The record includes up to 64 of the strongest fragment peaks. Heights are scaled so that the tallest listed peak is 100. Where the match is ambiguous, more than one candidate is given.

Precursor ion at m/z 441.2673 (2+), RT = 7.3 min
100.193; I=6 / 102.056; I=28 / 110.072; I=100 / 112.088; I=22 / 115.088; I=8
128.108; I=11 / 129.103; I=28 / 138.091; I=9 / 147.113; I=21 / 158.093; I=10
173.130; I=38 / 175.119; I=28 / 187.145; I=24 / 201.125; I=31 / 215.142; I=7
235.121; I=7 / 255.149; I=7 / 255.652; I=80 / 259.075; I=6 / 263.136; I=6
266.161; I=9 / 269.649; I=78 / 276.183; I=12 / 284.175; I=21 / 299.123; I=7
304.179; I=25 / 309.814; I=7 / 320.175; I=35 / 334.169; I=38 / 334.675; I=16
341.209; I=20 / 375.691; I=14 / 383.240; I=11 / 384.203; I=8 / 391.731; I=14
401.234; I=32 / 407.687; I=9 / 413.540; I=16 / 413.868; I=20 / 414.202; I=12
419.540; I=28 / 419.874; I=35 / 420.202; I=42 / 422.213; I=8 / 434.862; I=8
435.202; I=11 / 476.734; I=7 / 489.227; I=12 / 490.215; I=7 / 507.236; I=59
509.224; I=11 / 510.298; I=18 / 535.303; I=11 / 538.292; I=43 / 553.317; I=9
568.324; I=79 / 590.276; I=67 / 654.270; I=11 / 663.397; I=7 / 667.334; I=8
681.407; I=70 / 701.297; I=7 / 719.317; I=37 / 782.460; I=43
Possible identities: {"VTIGQVHK": "99%"}
Modifications: none
Formula: C39H68N12O11
Calculated monoisotopic mass: 880.5131 Da
Explained intensity: 32%
Cleavages seen: 6 of 7
Species: Acididesulfobacillus acetoxydans
Precursor neutral mass: 880.520 Da
Residues the ladder does not order: G4-Q5
Ions assigned: immonium H (110.072); y1-H2O (129.103); y1 (147.113); a2 (173.130); b2 (201.125); y2-H2O (266.161); y2 (284.175); y6²⁺ (341.209); y3 (383.240); y7²⁺ (391.731); y5 (568.324); y6 (681.407); y7 (782.460)
Looks chimeric with: RFPHEM[+15.9949]SGGMR (3+), giving y1 (175.119); b2 (304.179); b3 (401.234); y4 (420.202); y5 (507.236); b4 (538.292); y6 (654.270); b5 (667.334)

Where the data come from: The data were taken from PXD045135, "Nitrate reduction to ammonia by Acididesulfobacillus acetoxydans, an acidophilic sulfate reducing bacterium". The sample was prepared from Acididesulfobacillus acetoxydans. Conditions of this sample: strain: DSM 29876; material: cells; medium: anoxic basal medium with glycerol and yeast extract; time: mid-exponential phase; treatment: nitrate as electron acceptor (20 mM nitrate). Protease used: trypsin. Setup: Orbitrap Exploris 480, HCD.